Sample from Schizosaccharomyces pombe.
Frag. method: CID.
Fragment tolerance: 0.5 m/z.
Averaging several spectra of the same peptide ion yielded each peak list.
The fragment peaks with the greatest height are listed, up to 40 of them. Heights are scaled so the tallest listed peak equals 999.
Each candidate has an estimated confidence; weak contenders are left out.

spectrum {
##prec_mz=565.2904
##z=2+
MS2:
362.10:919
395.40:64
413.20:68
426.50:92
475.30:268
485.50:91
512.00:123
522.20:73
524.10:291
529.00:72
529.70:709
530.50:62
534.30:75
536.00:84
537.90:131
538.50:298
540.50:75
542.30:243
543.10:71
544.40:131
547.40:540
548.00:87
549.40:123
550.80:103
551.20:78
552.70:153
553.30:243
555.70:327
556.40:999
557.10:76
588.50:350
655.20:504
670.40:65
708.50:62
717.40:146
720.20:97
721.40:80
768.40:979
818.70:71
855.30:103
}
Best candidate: Q(-17.03)AETELLSQK, confident
Modifications: cyclisation to pyroglutamate on Q1 | Chemical formula: C48H80N12O19 | Matched intensity: 53% | Organism: Schizosaccharomyces pombe | Residues whose order the peaks leave open: Q1-T4, Q9-K10
Marked peaks:
- 556.40: precursor-H2O 2+
- 768.40: b7
- 362.10: y3
- 655.20: b6
- 588.50: y5
- 524.10: b5-H2O
- 475.30: y4
- 542.30: b5
- 717.40: y6
- 855.30: b8
- 413.20: b4